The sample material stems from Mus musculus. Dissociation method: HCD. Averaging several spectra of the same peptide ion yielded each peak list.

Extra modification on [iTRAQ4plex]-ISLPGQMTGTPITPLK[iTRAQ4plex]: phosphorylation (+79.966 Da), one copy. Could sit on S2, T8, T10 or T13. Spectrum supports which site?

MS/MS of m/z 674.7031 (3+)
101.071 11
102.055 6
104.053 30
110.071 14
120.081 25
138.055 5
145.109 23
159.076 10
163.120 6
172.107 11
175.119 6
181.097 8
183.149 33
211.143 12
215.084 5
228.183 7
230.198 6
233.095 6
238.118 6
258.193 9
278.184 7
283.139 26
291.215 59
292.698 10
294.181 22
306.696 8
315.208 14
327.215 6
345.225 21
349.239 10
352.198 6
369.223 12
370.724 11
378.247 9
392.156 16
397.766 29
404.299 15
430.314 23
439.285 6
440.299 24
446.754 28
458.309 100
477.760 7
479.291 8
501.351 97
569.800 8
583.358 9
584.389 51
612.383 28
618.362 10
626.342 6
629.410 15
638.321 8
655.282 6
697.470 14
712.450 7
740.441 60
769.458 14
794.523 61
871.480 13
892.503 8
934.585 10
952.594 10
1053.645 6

Answer: T13 ([iTRAQ4plex]-ISLPGQMTGTPIT[Phospho]PLK[iTRAQ4plex]). Compatible with y6(2+) at 446.754 and y6 at 892.503: T13. Not compatible: T10. With the modification on T13 there is a fit to y6(2+) at 446.754 and y6 at 892.503; with it on T8 there is not. Judged by y6(2+) at 446.754, b3 at 458.309 and b6 at 740.441, the fit is to T13 and not to S2.

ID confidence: 99%
Assignments:
291.215  y1
404.299  y2
501.351  y3
892.503  y6
446.754  y6(2+)
258.193  b1
345.225  b2
458.309  b3
612.383  b5
740.441  b6
871.480  b7
584.389  y4-H3PO4
292.698  y4-H3PO4(2+)
697.470  y5-H3PO4
349.239  y5-H3PO4(2+)
794.523  y6-H3PO4
397.766  y6-H3PO4(2+)
952.594  y8-H3PO4
1053.645  y9-H3PO4
327.215  b2-H2O
440.299  b3-H2O
230.198  a1
430.314  a3
712.450  a6
159.076  int. TG
183.149  int. LP-CO
211.143  int. LP
215.084  int. MT-H2O
233.095  int. MT
283.139  int. PGQ
392.156  int. PIT[Phospho]
101.071  Q immonium
104.053  M immonium
145.109  whole tag